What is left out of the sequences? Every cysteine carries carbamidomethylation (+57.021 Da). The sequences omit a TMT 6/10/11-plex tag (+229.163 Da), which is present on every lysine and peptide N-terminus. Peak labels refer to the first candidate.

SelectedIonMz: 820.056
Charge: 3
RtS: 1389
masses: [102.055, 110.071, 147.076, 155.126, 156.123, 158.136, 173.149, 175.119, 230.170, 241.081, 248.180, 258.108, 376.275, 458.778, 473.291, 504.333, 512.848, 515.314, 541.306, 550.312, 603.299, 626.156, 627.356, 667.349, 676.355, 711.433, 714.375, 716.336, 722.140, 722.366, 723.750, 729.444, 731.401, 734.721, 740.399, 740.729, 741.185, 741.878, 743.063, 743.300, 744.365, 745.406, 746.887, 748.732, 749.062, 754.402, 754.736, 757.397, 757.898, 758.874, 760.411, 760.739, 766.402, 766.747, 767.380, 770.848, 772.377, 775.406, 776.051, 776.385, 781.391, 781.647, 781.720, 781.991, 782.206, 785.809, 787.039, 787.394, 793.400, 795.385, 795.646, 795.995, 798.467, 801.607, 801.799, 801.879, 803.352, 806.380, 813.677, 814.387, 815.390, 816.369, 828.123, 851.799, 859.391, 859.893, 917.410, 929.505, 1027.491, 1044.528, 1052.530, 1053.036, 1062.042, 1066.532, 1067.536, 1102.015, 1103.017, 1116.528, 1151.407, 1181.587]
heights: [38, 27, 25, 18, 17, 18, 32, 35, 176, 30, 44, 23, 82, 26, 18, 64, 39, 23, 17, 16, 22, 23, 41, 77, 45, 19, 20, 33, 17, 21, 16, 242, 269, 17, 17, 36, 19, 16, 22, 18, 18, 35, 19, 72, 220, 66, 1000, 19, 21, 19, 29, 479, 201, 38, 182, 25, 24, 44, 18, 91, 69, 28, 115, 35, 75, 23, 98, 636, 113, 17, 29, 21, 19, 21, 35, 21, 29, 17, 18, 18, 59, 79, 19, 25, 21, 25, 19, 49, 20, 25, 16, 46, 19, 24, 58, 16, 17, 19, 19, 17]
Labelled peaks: 376.275 -> y1 | 504.333 -> y2 | 729.444 -> y4 | 1027.491 -> y6 | 815.390 -> y11++ | 515.314 -> b2 | 716.336 -> b9++ | 711.433 -> y4-H2O | 798.467 -> y5-H3PO4 | 929.505 -> y6-H3PO4 | 1044.528 -> y7-H3PO4 | 1181.587 -> y8-H3PO4 | 766.402 -> y11-H3PO4++ | 806.380 -> y11-H2O++ | 731.401 -> b4-H3PO4 | 541.306 -> b7-H3PO4++ | 667.349 -> b9-H3PO4++ | 816.369 -> b11-H3PO4++ | 787.394 -> prec-H3PO4+++ | 603.299 -> int(PPRHD) | 102.055 -> E immonium | 110.071 -> H immonium | 230.170 -> intact tag
Best candidate: ERFS[Phospho]PPRHDMS[Phospho]PQQK
Estimated confidence: 99%
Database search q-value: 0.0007; Precursor neutral mass: 2457.146 Da; Stretches of unproven order: E1-R2, F3-S4, P5-D9, M10-S11, P12-Q13

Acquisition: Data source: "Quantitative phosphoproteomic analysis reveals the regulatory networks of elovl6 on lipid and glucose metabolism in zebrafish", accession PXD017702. Sample: Danio rerio. Liver lysis in 8 M urea, trypsin digestion, TMT labelling and pooling, high-pH reverse-phase fractionation into 6 fractions, IMAC phosphopeptide enrichment; nanoLC (EASY-nLC 1000) Q Exactive Plus DDA, HCD. The sample: material: liver; extract: IMAC phosphopeptide enrichment; tmt mix: wild type and elovl6 knockout livers. Digestion of the proteins employed trypsin. MS/MS on Q Exactive Plus, fragmentation by HCD.